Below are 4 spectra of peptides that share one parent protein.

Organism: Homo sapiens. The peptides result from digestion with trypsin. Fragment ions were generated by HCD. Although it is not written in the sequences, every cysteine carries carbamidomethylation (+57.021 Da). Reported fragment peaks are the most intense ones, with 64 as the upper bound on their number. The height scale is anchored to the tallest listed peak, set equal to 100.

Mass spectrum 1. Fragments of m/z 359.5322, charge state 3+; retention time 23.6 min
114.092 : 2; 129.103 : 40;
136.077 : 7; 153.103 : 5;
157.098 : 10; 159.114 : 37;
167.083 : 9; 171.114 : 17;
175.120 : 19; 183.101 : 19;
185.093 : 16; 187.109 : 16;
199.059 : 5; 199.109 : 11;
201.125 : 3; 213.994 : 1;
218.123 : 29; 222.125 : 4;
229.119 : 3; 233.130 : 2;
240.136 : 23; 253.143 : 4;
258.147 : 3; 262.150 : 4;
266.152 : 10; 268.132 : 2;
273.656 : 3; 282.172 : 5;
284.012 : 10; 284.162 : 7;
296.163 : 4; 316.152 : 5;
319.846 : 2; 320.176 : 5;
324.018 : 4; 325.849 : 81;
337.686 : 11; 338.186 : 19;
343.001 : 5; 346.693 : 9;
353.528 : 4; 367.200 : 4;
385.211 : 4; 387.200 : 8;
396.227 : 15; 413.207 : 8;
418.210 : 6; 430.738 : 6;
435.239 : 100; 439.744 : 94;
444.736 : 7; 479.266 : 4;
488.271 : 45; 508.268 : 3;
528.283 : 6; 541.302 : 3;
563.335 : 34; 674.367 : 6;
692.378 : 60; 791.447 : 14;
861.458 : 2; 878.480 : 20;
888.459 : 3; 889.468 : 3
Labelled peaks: y1 +R (175.120), y2 +Y (338.186), y3 +P (435.239), y3^2+ (218.123), y4 +K (563.335), y4^2+ (282.172), y5 +E (692.378), y5^2+ (346.693), y6 +V (791.447), y6^2+ (396.227), y7 +S (878.480), y7^2+ (439.744), y8^2+ +P (488.271), y8^3+ (325.849), b2 +TP (199.109), b4 +SV (385.211), y2-18 (320.176), y3-17 (418.210), y4-17^2+ (273.656), y5-18 (674.367), y5-18^2+ (337.686), y7-17 (861.458), y7-18^2+ (430.738), y8-18^2+ (479.266), b3-18 (268.132), b4-18 (367.200), a2 (171.114), a3 (258.147), precursor-18^3+ (353.528), PS-28 internal (157.098), SV-28 internal (159.114), PS-18 internal (167.083), PS internal (185.093), SV internal (187.109), VE-28 internal (201.125), VE internal (229.119), PSV-18 internal (266.152), PSV internal (284.162), SVE internal (316.152), PSVE internal (413.207), PSVEK internal (541.302), Imm-Y (136.077)
Assignment: TPSVEKPYR, 99%

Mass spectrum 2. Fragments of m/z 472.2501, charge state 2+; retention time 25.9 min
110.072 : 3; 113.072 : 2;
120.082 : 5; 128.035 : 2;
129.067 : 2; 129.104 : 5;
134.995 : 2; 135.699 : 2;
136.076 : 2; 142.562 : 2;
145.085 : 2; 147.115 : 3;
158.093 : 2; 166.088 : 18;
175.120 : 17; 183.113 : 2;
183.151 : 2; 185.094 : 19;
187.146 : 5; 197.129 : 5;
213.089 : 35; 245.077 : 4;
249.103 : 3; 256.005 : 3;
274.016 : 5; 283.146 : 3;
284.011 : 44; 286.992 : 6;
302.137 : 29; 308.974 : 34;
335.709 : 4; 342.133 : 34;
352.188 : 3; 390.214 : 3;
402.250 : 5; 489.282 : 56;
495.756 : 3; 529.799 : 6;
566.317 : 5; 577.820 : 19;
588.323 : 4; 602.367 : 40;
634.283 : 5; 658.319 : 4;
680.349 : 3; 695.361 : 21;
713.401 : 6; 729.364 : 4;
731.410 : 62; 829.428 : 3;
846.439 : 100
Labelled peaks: y1 +R (175.120), y3 +QV (402.250), y4 +S (489.282), y5 +I (602.367), y6 +E (731.410), y7 +D (846.439), b2 +PD (213.089), b3 +E (342.133), y1-17 (158.093), y6-18 (713.401), a2 (185.094), DE internal (245.077)
Assignment: PDEISQVR, 99%

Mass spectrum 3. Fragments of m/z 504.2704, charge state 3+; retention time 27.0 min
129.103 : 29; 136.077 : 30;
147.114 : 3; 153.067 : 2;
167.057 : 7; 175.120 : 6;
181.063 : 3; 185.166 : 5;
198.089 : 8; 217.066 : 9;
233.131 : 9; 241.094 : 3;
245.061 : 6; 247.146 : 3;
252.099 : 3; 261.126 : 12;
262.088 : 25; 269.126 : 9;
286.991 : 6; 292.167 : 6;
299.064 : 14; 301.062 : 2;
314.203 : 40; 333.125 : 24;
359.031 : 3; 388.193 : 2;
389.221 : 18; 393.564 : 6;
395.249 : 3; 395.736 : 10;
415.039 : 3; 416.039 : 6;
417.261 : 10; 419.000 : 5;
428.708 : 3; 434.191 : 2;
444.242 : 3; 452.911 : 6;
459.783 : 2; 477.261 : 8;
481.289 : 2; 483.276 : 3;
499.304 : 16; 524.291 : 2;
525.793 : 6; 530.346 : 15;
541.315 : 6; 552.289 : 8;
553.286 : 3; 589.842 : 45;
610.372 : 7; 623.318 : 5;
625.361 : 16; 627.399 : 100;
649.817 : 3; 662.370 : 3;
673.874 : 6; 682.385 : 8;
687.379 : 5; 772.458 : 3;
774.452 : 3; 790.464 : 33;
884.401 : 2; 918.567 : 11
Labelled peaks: y1 +K (147.114), y3 +NR (417.261), y4 +L (530.346), y5 +P (627.399), y5^2+ (314.203), y6 +Y (790.464), y6^2+ (395.736), y7 +K (918.567), y7^2+ (459.783), y8^2+ +Y (541.315), y9^2+ +P (589.842), y9^3+ (393.564), y10^2+ +A (625.361), y11^2+ +N (682.385), b2 +M[Oxidation]N (262.088), b3 +A (333.125), b7 (884.401), y1-18 (129.103), y5-17 (610.372), y11-17^2+ (673.874), b2-64 (198.089), b2-17 (245.061), b3-64 (269.126), b7-17^2+ (434.191), PY-28 internal (233.131), PY internal (261.126), YK internal (292.167), PYK internal (389.221), PLNR internal (481.289), PYKY internal (552.289), Imm-Y (136.077)
Assignment: M[Oxidation]NAPYKYPLNRK, 99%

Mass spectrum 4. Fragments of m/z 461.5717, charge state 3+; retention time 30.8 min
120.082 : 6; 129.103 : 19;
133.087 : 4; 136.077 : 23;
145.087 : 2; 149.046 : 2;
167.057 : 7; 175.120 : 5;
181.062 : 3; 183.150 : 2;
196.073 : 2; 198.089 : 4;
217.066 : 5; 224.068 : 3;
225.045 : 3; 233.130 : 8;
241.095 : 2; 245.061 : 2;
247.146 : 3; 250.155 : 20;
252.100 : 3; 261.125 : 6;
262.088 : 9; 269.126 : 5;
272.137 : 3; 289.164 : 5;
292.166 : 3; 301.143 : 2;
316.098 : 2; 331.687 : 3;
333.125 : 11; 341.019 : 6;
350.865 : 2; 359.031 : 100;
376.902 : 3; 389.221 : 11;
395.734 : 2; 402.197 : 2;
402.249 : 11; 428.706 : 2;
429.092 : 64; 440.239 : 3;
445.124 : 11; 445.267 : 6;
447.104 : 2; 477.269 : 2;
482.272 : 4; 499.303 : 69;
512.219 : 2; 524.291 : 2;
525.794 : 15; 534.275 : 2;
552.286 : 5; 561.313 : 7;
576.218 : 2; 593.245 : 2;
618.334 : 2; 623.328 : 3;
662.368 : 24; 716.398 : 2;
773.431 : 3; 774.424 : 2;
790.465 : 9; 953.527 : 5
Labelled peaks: y1 +R (175.120), y2 +N (289.164), y2^2+ (145.087), y3 +L (402.249), y4 +P (499.303), y4^2+ (250.155), y5 +Y (662.368), y5^2+ (331.687), y6 +K (790.465), y6^2+ (395.734), y7 +Y (953.527), y7^2+ (477.269), y8^2+ +P (525.794), y8^3+ (350.865), y9^2+ +A (561.313), y10^2+ +N (618.334), b2 +M[Oxidation]N (262.088), b3 +A (333.125), b5 +PY (593.245), y2-17 (272.137), y4-17 (482.272), y6-17 (773.431), b2-64 (198.089), b2-17 (245.061), b3-64 (269.126), b3-17 (316.098), b5-17 (576.218), precursor-64^3+ (440.239), PY-28 internal (233.130), PY internal (261.125), YK internal (292.166), PYK internal (389.221), PYKY internal (552.286), Imm-Y (136.077)
Assignment: M[Oxidation]NAPYKYPLNR, 99%

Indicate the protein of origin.
Zinc finger protein 202 (ZNF202, O95125).

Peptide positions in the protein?
PDEISQVR (284-291), MNAPYKYPLNR (449-459), MNAPYKYPLNRK (449-460), TPSVEKPYR (474-482).

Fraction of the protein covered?
29 of 648 residues; coverage 4%.